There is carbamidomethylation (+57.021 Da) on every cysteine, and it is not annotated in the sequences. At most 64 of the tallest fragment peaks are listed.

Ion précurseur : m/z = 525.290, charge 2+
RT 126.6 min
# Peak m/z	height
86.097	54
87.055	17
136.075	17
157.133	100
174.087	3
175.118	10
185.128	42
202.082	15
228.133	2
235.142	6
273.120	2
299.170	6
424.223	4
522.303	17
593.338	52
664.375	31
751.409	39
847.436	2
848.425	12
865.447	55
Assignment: ALNSAASFLR (confident)
PTMs: none | Matched intensity: 95% | Measured neutral mass: 1048.565 Da | Order not shown by the fragments: A1-L2, S7-L9
Ion assignments: 86.097: Imm-L/I, 87.055: Imm-N, 157.133: a2, 174.087: int(NS-CO), 175.118: y1, 185.128: b2, 202.082: int(NS), 228.133: int(LN), 273.120: int(NSA), 299.170: b3, 424.223: y8-H2O++, 522.303: y4, 593.338: y5, 664.375: y6, 751.409: y7, 847.436: y8-H2O, 848.425: y8-NH3, 865.447: y8

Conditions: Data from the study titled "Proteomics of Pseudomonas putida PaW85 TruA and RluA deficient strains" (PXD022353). Organism: Pseudomonas putida KT2440. Sample conditions: strain: PaW85 (KT2440 isogenic); material: whole cells; genotype: rluA deletion; medium: M9 glucose + casamino acids; time: mid-log phase. Enzyme: trypsin. Spectrometer: LTQ Orbitrap XL.